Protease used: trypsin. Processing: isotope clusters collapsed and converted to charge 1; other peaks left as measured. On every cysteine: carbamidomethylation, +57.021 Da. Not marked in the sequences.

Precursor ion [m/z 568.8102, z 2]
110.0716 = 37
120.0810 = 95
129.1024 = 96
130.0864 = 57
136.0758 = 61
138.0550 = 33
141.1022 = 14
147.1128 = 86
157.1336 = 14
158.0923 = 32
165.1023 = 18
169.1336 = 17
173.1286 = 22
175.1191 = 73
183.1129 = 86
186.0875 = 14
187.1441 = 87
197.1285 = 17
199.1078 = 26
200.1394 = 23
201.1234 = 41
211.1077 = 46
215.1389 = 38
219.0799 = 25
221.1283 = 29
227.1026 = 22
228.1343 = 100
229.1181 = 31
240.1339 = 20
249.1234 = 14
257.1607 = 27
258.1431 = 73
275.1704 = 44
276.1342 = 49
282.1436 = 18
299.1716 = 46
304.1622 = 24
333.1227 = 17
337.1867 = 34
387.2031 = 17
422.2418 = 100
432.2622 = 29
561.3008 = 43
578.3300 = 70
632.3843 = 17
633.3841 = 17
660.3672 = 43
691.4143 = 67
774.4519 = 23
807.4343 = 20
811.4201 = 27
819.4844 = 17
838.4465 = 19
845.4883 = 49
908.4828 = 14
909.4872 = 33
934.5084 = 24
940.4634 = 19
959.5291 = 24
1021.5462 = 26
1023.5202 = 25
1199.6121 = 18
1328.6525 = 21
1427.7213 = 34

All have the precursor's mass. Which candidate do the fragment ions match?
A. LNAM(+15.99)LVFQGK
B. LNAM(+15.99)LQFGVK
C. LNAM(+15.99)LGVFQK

(C)
The matched b and y ions number 8 for A, 8 for B and 10 for C.

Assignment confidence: 99%
Peaks accounted for:
422.24	y3
228.13	b2
129.10	y1-H2O
120.08	immonium F
147.11	y1
258.14	y2-NH3
578.33	y5
691.41	y6
130.09	y1-NH3
845.49	y8-CH4SO
211.11	b2-NH3
299.17	b3
275.17	y2
561.30	y5-NH3
909.49	y8
257.16	y2-H2O
1023.52	y9
959.53	y9-CH4SO
774.45	y7-CH4SO
200.14	a2
838.45	y7
282.14	b3-NH3
333.12	internal-NAM(+15.99)